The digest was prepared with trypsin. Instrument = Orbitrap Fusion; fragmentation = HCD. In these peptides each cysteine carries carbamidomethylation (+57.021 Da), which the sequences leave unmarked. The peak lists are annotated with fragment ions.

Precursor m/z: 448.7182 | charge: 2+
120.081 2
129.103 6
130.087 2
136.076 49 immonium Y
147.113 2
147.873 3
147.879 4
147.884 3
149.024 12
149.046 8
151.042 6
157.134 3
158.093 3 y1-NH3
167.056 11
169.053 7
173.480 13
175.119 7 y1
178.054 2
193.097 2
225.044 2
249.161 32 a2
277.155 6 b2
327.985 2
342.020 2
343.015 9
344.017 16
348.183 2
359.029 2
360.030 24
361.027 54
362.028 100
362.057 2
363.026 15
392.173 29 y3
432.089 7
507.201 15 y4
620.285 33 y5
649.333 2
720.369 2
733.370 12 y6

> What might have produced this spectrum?
YLLDGCR (confident)

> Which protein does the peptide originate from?
Isoamylase N-terminal domain protein (DVU_0938, Q72DJ1), residues 91 to 97.

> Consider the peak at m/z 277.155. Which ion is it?
That peak, m/z 277.155, is b2: the first 2 residues (YL), charge 1+.